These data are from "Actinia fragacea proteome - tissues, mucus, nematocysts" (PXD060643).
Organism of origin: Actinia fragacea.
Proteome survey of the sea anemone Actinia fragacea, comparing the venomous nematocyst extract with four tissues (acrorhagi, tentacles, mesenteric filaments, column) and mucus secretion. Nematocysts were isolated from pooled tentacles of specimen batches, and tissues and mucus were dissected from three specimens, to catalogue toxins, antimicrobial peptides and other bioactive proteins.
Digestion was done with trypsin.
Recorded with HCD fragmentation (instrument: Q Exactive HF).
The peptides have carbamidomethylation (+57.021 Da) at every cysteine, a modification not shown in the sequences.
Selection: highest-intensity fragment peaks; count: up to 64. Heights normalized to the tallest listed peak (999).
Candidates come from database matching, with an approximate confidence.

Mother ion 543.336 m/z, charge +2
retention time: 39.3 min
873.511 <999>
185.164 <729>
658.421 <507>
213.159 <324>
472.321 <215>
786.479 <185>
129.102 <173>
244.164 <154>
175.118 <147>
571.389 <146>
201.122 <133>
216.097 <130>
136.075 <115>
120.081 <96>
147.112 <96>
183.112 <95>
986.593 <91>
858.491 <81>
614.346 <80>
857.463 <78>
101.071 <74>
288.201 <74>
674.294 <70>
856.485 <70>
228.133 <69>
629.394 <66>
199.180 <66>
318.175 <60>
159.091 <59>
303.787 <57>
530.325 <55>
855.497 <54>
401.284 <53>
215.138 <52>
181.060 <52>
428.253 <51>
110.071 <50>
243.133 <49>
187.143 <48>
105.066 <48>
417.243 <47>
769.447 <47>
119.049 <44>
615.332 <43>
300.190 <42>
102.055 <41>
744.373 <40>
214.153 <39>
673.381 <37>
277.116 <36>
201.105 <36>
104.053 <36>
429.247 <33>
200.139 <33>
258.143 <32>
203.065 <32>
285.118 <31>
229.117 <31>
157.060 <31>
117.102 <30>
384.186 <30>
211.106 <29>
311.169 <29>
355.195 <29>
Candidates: {"VISQSVAILR": 0.99}
Modified residues: none; Elemental formula: C48H88N14O14; Monoisotopic mass: 1084.6604 Da; Explained intensity: 65%; Bonds covered: 9 of 9; From protein: Hematopoietic prostaglandin D synthase-like isoform X1 (LOC116306881, A0A6P8J0A8); Precursor neutral mass: 1084.657 Da; Residues the ladder does not order: none
Peak annotations: {"873.511": "y8", "185.164": "a2", "658.421": "y6", "213.159": "b2", "472.321": "y4", "786.479": "y7", "175.118": "y1", "571.389": "y5", "201.122": "internal IS", "216.097": "internal SQ", "183.112": "internal IS-H2O", "986.593": "y9", "614.346": "b6", "101.071": "Imm-Q", "288.201": "y2", "856.485": "y8-NH3", "855.497": "y8-H2O", "401.284": "y3", "428.253": "b4", "769.447": "y7-NH3", "300.190": "b3", "258.143": "internal SVA"}
Another precursor seems to contribute: VKDTDDVPMVLVGNK/3 at m/z 543.96, with y1 147.112, y3 318.175, y4 417.243, y5 530.325, y6 629.394, b6 674.294